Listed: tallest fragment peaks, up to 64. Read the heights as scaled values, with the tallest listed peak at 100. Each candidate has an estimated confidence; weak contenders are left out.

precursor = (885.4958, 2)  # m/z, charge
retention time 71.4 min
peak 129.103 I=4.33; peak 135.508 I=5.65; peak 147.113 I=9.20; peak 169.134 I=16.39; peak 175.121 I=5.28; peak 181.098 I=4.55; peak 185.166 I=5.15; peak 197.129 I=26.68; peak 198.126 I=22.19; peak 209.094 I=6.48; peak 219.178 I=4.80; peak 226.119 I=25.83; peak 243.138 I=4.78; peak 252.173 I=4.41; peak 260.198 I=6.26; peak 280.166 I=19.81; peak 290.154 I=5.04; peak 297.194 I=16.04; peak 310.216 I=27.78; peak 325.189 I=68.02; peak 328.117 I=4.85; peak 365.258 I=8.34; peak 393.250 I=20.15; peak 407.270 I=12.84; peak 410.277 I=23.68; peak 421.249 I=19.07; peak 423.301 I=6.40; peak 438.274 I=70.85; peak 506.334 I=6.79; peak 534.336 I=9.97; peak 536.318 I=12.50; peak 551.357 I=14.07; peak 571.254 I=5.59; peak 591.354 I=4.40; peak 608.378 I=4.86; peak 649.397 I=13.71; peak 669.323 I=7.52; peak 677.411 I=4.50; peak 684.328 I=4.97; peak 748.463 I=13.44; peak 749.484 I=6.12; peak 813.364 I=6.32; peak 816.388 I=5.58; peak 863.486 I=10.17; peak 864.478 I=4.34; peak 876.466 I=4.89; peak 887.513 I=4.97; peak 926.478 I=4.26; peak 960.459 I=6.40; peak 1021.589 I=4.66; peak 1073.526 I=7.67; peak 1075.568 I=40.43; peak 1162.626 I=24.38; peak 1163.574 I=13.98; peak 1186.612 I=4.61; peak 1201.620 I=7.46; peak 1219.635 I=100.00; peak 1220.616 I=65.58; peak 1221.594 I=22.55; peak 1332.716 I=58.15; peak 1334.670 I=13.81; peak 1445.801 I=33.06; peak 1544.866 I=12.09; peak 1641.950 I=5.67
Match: [+57.0215]-APVILGSPDDVLEFLK
Probability correct: 60%
Peak assignments:
peak 129.103 I=4.33 y1-H2O; peak 135.508 I=5.65 unknown; peak 147.113 I=9.20 y1; peak 169.134 I=16.39 internal PV-CO; peak 175.121 I=5.28 unknown; peak 181.098 I=4.55 unknown; peak 185.166 I=5.15 unknown; peak 197.129 I=26.68 internal PV; peak 198.126 I=22.19 a2; peak 209.094 I=6.48 unknown; peak 219.178 I=4.80 unknown; peak 226.119 I=25.83 b2; peak 243.138 I=4.78 unknown; peak 252.173 I=4.41 unknown; peak 260.198 I=6.26 y2; peak 280.166 I=19.81 unknown; peak 290.154 I=5.04 unknown; peak 297.194 I=16.04 a3; peak 310.216 I=27.78 internal PVI; peak 325.189 I=68.02 b3; peak 328.117 I=4.85 internal PDD; peak 365.258 I=8.34 unknown; peak 393.250 I=20.15 unknown; peak 407.270 I=12.84 y3; peak 410.277 I=23.68 a4; peak 421.249 I=19.07 unknown; peak 423.301 I=6.40 internal PVIL; peak 438.274 I=70.85 b4; peak 506.334 I=6.79 unknown; peak 534.336 I=9.97 unknown; peak 536.318 I=12.50 y4; peak 551.357 I=14.07 b5; peak 571.254 I=5.59 unknown; peak 591.354 I=4.40 unknown; peak 608.378 I=4.86 b6; peak 649.397 I=13.71 y5; peak 669.323 I=7.52 unknown; peak 677.411 I=4.50 b7-H2O; peak 684.328 I=4.97 unknown; peak 748.463 I=13.44 y6; peak 749.484 I=6.12 unknown; peak 813.364 I=6.32 unknown; peak 816.388 I=5.58 unknown; peak 863.486 I=10.17 y7; peak 864.478 I=4.34 unknown; peak 876.466 I=4.89 unknown; peak 887.513 I=4.97 unknown; peak 926.478 I=4.26 unknown; peak 960.459 I=6.40 unknown; peak 1021.589 I=4.66 unknown; peak 1073.526 I=7.67 unknown; peak 1075.568 I=40.43 y9; peak 1162.626 I=24.38 y10; peak 1163.574 I=13.98 unknown; peak 1186.612 I=4.61 unknown; peak 1201.620 I=7.46 y11-H2O; peak 1219.635 I=100.00 y11; peak 1220.616 I=65.58 unknown; peak 1221.594 I=22.55 unknown; peak 1332.716 I=58.15 y12; peak 1334.670 I=13.81 unknown; peak 1445.801 I=33.06 y13; peak 1544.866 I=12.09 y14; peak 1641.950 I=5.67 y15

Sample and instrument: Source organism: Homo sapiens. The sample: material: kidney biopsy, formalin-fixed paraffin-embedded; clinical group: focal segmental glomerulosclerosis (children). Enzyme used for proteolysis: trypsin. The measurements used Q Exactive HF as the mass spectrometer and HCD for fragmentation.